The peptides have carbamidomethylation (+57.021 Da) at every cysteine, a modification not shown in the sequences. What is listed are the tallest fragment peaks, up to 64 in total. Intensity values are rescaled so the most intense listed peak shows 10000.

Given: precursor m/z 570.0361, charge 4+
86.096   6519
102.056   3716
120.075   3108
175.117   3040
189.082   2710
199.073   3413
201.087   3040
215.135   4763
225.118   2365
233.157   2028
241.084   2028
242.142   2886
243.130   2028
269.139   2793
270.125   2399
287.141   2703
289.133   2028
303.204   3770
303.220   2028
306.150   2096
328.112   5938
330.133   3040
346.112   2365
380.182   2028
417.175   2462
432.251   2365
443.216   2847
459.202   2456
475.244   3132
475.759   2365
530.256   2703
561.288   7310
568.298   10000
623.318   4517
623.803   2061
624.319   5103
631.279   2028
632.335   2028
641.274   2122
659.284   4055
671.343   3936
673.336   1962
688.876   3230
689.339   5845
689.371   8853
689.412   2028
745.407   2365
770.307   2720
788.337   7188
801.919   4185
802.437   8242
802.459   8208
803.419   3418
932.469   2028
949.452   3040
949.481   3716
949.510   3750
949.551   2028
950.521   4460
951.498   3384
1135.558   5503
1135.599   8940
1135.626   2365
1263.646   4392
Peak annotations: 86.096 imm L/I; 102.056 imm E; 175.117 y1; 199.073 b2-H2O; 201.087 int AE; 328.112 b3-H2O; 432.251 y3; 443.216 int ELAE; 459.202 b4; 568.298 y8++; 623.318 y9-H2O++; 623.803 y9-NH3++; 632.335 y9++; 641.274 b6-H2O; 659.284 b6; 671.343 y5-H2O; 688.876 y10++; 689.371 y5; 745.407 y11++; 770.307 b7-H2O; 788.337 b7; 802.437 y6; 932.469 y7-NH3; 949.510 y7; 950.521 y7 M+1; 1135.599 y8; 1263.646 y9
First choice: DTELAEELLQWFLQEEKR, 99%
Modified residues: none
Elemental formula: C102H157N25O34
Monoisotopic mass: 2276.1325 Da
Precursor error: -7.5 ppm
Explained intensity: 50%
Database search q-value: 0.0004

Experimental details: organism=Homo sapiens. Proteins were digested with trypsin. Analysis was carried out on TripleTOF 5600.